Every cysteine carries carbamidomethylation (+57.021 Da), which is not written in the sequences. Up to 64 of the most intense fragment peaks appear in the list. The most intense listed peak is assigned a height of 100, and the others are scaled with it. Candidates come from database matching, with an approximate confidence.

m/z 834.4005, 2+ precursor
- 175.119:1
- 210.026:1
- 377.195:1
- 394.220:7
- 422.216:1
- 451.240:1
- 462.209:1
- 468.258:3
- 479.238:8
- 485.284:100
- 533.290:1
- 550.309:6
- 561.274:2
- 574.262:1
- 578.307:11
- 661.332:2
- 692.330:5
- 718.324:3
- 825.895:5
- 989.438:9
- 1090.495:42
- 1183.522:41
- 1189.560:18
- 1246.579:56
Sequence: LGNHGVTSCAADPGGVR [90%]
Chemical formula: C67H110N24O24S | Calculated mass: 1666.7846 Da | Precursor mass error: +1.1 ppm | Bond coverage: 7 of 16 | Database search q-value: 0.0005 | Organism: Chlamydomonas reinhardtii | Measured neutral mass: 1666.786 Da | Residues whose order the peaks leave open: L1-N3, S8-D12, P13-V16
Interpreted peaks: [(485.284, "y5"), (1246.579, "y13"), (1090.495, "y11"), (1183.522, "b12"), (1189.560, "y12"), (578.307, "b6"), (989.438, "y10"), (479.238, "b5"), (394.220, "a4"), (550.309, "a6"), (692.330, "y14++"), (825.895, "precursor-NH3++"), (468.258, "y5-NH3"), (561.274, "b6-NH3"), (462.209, "b5-NH3"), (422.216, "b4"), (175.119, "y1"), (451.240, "a5")]

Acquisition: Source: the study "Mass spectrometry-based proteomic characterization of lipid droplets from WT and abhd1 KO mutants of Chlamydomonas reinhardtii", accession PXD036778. The sample is from Chlamydomonas reinhardtii. Sample details: material: isolated lipid droplets; treatment: nitrogen starvation; genotype: abhd1-2 knockout. enzyme=trypsin. Spectrometer: Q Exactive HF.